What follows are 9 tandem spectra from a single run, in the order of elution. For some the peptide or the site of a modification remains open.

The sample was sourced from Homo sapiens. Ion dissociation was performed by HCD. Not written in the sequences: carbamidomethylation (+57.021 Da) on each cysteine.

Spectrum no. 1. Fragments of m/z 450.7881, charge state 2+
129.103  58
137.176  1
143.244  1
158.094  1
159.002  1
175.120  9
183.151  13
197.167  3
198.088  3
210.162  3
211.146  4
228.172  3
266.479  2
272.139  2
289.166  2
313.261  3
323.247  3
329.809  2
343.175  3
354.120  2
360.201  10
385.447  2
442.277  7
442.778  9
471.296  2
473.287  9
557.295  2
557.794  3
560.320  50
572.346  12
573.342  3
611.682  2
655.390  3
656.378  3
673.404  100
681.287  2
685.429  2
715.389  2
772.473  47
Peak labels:
ion	m/z
y1	175.12
y2	289.17
y3	360.20
y4	473.29
y5	560.32
y6	673.40
y7	772.47
b2	228.17
y1-NH3	158.09
y2-NH3	272.14
y3-NH3	343.18
y6-H2O	655.39
y6-NH3	656.38
b2-H2O	210.16
b2-NH3	211.15
b3-H2O	323.25
a3	313.26
parent-NH3++	442.28
First choice: KVISIANR
Reliability: very strong
Runners-up: none in contention
Theoretical neutral mass: 899.5553 Da; Mass error: +7.1 ppm

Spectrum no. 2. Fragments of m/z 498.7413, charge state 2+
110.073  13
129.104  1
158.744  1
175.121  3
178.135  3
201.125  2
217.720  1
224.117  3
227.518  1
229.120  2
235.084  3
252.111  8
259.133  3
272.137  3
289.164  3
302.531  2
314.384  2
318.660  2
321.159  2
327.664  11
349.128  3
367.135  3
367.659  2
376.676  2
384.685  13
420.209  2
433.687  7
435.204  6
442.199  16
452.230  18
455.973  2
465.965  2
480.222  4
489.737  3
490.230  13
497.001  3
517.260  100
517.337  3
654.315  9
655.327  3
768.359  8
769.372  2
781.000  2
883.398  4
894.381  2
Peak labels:
ion	m/z
y1	175.12
y2	289.16
y3	420.21
y4	517.26
y4++	259.13
y5	654.32
y5++	327.66
y6	768.36
y6++	384.69
y7	883.40
y7++	442.20
b2	229.12
b4	480.22
y2-NH3	272.14
y7-NH3++	433.69
a2	201.13
a4	452.23
parent-H2O++	489.74
parent-NH3++	490.23
int. NH-CO	224.12
int. NH	252.11
imm. H	110.07
First choice: IDNHPMNR
Reliability: very strong
Runners-up: none in contention
Theoretical neutral mass: 995.4607 Da; Mass error: +7.4 ppm

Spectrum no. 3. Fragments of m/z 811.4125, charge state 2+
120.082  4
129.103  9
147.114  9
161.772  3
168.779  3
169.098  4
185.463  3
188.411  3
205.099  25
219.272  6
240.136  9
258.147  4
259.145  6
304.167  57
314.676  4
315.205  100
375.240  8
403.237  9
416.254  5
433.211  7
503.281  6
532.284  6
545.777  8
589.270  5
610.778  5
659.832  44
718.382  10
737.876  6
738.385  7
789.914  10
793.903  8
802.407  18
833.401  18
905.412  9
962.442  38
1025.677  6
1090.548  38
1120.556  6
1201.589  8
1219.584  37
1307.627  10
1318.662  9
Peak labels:
ion	m/z
y1	147.11
y3	315.21
y4	416.25
y5	503.28
y7	718.38
y8	833.40
y9	962.44
y10	1090.55
y10++	545.78
y11	1219.58
y12	1318.66
y12++	659.83
y14++	737.88
b2	205.10
b3	304.17
b4	403.24
b5	532.28
b12	1307.63
y1-H2O	129.10
y11-H2O	1201.59
a4	375.24
parent-H2O++	802.41
int. PA	169.10
int. EK-H2O	240.14
int. EK	258.15
imm. F	120.08
First choice: FGVVEKEDSQSTPAK
Reliability: very strong
Runners-up: none in contention
Theoretical neutral mass: 1620.7995 Da; Mass error: +6.7 ppm

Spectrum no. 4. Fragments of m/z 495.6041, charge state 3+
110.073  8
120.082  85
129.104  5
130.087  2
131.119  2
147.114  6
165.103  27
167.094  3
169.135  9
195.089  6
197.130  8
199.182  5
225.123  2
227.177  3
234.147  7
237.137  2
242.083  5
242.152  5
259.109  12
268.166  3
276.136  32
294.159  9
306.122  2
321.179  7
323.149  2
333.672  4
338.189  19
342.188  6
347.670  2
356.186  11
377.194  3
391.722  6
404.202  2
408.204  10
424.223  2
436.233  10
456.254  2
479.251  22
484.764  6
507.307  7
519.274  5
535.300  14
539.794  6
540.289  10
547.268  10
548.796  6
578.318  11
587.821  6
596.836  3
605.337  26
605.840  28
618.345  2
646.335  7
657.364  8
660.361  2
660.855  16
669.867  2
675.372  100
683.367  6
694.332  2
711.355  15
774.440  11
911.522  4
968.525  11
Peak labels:
ion	m/z
y1	147.11
y2	234.15
y3	321.18
y5	479.25
y6	578.32
y7	675.37
y7++	338.19
y8	774.44
y9++	456.25
y10	968.53
y10++	484.76
y11++	548.80
y12++	605.34
b2	276.14
b6	711.36
b6++	356.19
y1-H2O	129.10
y1-NH3	130.09
y7-H2O	657.36
y11-H2O++	539.79
y13-H2O++	660.36
y13-NH3++	660.86
b2-NH3	259.11
b6-NH3	694.33
b6-NH3++	347.67
a6	683.37
int. GH-CO	167.09
int. VP-CO	169.14
int. GH	195.09
int. VP	197.13
int. HV	237.14
int. QL	242.15
int. PVA	268.17
int. GHV	294.16
int. QGH	323.15
int. LQGH	436.23
imm. H	110.07
imm. F	120.08
y12++ iso1	605.84
First choice: FQLQGHVPVASSSK
Reliability: very strong
Runners-up: none in contention
Theoretical neutral mass: 1483.7783 Da; Mass error: +8.2 ppm

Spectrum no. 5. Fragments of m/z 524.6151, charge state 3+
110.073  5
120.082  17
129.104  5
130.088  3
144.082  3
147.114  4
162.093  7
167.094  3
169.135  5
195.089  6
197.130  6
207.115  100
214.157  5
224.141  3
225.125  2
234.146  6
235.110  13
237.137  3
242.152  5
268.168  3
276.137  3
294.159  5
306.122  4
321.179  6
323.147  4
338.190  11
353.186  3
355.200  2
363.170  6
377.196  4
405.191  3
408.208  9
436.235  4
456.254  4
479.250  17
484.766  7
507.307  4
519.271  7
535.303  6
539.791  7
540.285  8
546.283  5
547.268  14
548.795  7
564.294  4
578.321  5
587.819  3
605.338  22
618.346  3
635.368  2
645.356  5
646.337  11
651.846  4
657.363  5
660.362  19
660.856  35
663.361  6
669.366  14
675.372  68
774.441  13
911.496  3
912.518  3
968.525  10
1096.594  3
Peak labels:
ion	m/z
y1	147.11
y2	234.15
y3	321.18
y4	408.21
y5	479.25
y6	578.32
y7	675.37
y7++	338.19
y8	774.44
y9	911.50
y9++	456.25
y10	968.53
y10++	484.77
y11	1096.59
y11++	548.80
y12++	605.34
y13++	669.37
b2	235.11
b3	363.17
y1-H2O	129.10
y1-NH3	130.09
y7-H2O	657.36
y11-H2O++	539.79
y11-NH3++	540.29
y13-H2O++	660.36
y13-NH3++	660.86
a2	207.12
int. GH-CO	167.09
int. VP-CO	169.14
int. GH	195.09
int. VP	197.13
int. QL-CO	214.16
int. HV	237.14
int. QL	242.15
int. PVA	268.17
int. FQ	276.14
int. GHV	294.16
int. QGH	323.15
int. PVAS	355.20
int. LQGH	436.24
imm. H	110.07
imm. F	120.08
First choice: SFQLQGHVPVASSSK
Reliability: very strong
Runners-up: none in contention
Theoretical neutral mass: 1570.8104 Da; Mass error: +8.3 ppm

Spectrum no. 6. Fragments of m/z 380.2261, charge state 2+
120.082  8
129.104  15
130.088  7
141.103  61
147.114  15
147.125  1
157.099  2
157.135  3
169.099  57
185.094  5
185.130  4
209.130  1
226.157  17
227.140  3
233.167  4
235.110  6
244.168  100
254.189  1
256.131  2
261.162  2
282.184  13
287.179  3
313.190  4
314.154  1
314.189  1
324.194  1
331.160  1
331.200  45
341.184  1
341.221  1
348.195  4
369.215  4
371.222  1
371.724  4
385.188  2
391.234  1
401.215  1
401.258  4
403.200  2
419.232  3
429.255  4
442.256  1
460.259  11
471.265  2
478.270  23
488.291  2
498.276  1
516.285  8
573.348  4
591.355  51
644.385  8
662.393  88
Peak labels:
ion	m/z
y1	147.11
y2	244.17
y3	331.20
y4	478.27
y5	591.36
y6	662.39
b2	169.10
b3	282.18
b4	429.26
b5	516.29
y1-H2O	129.10
y1-NH3	130.09
y2-H2O	226.16
y2-NH3	227.14
y3-H2O	313.19
y4-H2O	460.26
y5-H2O	573.35
y5-H2O++	287.18
y6-H2O	644.39
b5-H2O	498.28
a2	141.10
a3	254.19
a4	401.26
a5	488.29
parent-H2O++	371.22
int. SP-CO	157.10
int. AL-CO	157.14
int. SP	185.09
int. AL	185.13
int. LF-CO	233.17
int. FS	235.11
int. LF	261.16
int. LFS	348.20
int. ALFS	419.23
imm. F	120.08
First choice: PALFSPK
Reliability: very strong
Runners-up: none in contention
Theoretical neutral mass: 758.4327 Da; Mass error: +6.5 ppm

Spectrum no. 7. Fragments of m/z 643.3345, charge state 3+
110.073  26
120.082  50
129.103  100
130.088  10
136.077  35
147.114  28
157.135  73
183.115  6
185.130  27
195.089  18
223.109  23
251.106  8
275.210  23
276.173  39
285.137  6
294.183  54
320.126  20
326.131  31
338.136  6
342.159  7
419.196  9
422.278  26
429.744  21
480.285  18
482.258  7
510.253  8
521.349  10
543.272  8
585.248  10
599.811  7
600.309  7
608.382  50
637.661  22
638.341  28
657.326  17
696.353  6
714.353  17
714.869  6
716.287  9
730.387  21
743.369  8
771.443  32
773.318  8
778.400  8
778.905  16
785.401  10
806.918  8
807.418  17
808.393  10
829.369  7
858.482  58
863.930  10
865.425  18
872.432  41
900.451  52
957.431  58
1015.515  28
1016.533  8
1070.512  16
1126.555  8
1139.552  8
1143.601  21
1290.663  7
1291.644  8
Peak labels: nothing assigned
First choice: not identified

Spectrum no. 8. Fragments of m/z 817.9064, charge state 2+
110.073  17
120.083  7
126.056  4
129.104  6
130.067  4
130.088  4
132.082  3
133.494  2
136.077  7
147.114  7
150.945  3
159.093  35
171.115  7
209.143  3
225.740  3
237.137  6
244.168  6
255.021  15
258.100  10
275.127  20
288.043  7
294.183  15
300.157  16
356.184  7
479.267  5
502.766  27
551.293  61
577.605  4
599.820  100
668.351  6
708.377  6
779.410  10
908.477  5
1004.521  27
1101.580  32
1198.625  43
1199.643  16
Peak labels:
ion	m/z
y1	147.11
y2	294.18
y5	479.27
y7	708.38
y8	779.41
y10	1004.52
y10++	502.77
y11	1101.58
y11++	551.29
y12	1198.63
y12++	599.82
y1-H2O	129.10
y1-NH3	130.09
imm. F	120.08
imm. Y	136.08
imm. W	159.09
First choice: YSWPPPQATQAGGFK
Reliability: very strong
Runners-up: none in contention
Theoretical neutral mass: 1633.7889 Da; Mass error: +5.7 ppm

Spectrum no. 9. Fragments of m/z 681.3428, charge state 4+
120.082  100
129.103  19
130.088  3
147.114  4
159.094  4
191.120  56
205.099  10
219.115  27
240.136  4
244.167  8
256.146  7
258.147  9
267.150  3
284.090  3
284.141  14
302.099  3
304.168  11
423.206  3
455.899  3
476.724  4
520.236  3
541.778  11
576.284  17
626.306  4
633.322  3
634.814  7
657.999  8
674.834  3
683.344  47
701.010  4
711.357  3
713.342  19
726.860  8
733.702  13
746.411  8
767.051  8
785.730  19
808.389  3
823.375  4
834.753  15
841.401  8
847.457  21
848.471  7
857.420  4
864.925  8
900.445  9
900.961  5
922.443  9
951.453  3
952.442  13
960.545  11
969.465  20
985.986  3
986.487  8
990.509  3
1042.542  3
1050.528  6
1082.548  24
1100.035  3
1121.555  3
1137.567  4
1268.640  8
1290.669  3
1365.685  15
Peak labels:
ion	m/z
y1	147.11
y5	576.28
y6	713.34
y7	841.40
y8	969.47
y9	1082.55
y9++	541.78
y10	1268.64
y10++	634.81
y11	1365.69
y11++	683.34
y11+++	455.90
y12++	726.86
y14++	857.42
y16++	985.99
y17++	1042.54
y1-H2O	129.10
y1-NH3	130.09
y2-H2O	258.15
y8-H2O	951.45
y8-NH3	952.44
y8-NH3++	476.72
y10-NH3++	626.31
y11-NH3++	674.83
a2	219.12
int. PW-CO	256.15
int. PW	284.14
imm. F	120.08
imm. W	159.09
First choice: [Acetyl]-FGTKYLKENFSPWIQQHGGWEK
Reliability: strong
Runners-up: none in contention
Theoretical neutral mass: 2721.3340 Da; Mass error: +3.0 ppm